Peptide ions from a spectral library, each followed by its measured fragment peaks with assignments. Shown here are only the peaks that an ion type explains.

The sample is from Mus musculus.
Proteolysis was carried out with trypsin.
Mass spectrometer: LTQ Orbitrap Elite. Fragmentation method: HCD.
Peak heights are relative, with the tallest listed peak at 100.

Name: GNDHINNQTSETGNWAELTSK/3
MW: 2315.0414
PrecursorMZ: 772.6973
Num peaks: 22
129.104 33 y1-18
147.115 15 y1
159.093 21 y3-18^2
234.148 28 y2
335.197 34 y3
383.172 14 b7^2
424.164 21 b4
448.283 30 y4
489.214 17 b9-17^2
503.261 43 y9^2
537.245 23 b5
577.328 28 y5
648.367 46 y6
651.291 19 b6
765.337 19 b7
834.447 29 y7
893.391 20 b8
988.482 100 y9-17
1005.511 42 y9
1106.563 27 y10
1235.597 14 y11
1322.631 20 y12
How sure: 90%

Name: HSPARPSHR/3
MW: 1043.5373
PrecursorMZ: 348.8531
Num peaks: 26
158.092 6 y1-17
175.119 62 y1
197.103 18 a2
225.098 50 b2
248.635 7 y4^2
266.143 2 b5-18^2
275.148 5 b5^2
312.178 2 y2
325.198 6 internal PAR
342.849 33 prec-18^3
399.211 5 y3
401.728 2 y7-18^2
402.218 17 y7-17^2
410.730 100 y7^2
435.723 4 b8^2
445.240 7 y8-18^2
445.735 15 y8-17^2
454.246 100 y8^2
479.237 2 y4-17
496.263 35 y4
618.347 9 a6
635.341 5 y5-17
646.343 11 b6
705.378 8 a7
715.365 2 b7-18
733.373 10 b7
How sure: 99%

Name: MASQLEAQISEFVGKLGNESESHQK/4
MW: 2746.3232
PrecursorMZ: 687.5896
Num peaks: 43
120.081 70 imm(F)
129.102 86 y1-18
147.113 19 y1
175.090 70 a2
186.123 41 internal GK
189.087 19 internal SE-28
199.071 22 internal SE-18
200.103 45 internal AQ
201.123 20 internal IS
203.084 58 b2
214.155 16 internal QL-28
215.139 19 internal LE-28
216.098 68 internal SQ
217.082 53 internal SE
242.149 18 internal QL
243.133 27 internal LE
257.160 18 y2-18
258.144 26 y2-17
275.171 24 y2
311.135 23 internal EAQ-18
329.145 15 internal EAQ
329.182 21 internal SQL
364.150 47 internal SEF
400.220 17 internal ASQL
412.229 21 y3
418.174 20 b4
499.261 35 y4
531.261 29 b5
657.323 85 y12^2
660.300 37 b6
706.858 55 y13^2
715.333 33 y6
731.334 22 b7
780.393 61 y14^2
836.406 20 y15-17^2
844.913 35 y15^2
859.394 39 b8
888.430 100 y16^2
944.970 40 y17^2
1015.440 74 y9
1044.524 19 y19^2
1128.524 54 y10
1313.642 36 y12
How sure: 99%